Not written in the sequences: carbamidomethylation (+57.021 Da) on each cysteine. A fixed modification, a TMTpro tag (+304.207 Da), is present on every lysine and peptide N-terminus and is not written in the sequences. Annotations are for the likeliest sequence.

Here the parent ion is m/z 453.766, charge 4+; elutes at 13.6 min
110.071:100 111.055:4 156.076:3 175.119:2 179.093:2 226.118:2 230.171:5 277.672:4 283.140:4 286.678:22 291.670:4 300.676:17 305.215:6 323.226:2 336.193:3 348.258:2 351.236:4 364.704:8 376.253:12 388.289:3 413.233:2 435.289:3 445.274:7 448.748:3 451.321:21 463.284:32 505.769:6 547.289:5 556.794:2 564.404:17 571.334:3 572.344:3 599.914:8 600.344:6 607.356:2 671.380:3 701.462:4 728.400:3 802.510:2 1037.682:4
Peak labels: y1 at 451.321; y2 at 564.404; y3 at 701.462; y3^2 at 351.236; y4 at 802.510; y8^2 at 571.334; b1 at 376.253; b2 at 463.284; b3 at 600.344; b3^2 at 300.676; b4 at 671.380; b4^2 at 336.193; b5 at 728.400; b5^2 at 364.704; b6^2 at 413.233; b7^2 at 448.748; b8^2 at 505.769; b2-H2O at 445.274; b3-H2O^2 at 291.670; b9-H2O^2 at 547.289; a1 at 348.258; a2 at 435.289; a3 at 572.344; internal AGP at 226.118; internal PAN at 283.140; imm. H at 110.071; whole tag at 305.215
Matches: {"ASHAGPANTHLK": "almost certain, 99%"}
PTMs: only the fixed ones; Molecular formula: C67[13C]14H132N20[15N]4O22; Calculated monoisotopic mass: 1811.0299 Da; Intensity explained: 81%; Backbone bonds with an ion: 11 of 11; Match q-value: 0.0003; Protein match: Homer protein homolog 2 (HOMER2, Q9NSB8); Taxon: Homo sapiens; Stretches of unproven order: none

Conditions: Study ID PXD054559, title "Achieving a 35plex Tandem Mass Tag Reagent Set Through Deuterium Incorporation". Taxon: Homo sapiens. Sample conditions: material: cells. Proteins were cut into peptides with trypsin. Precursors were fragmented using HCD.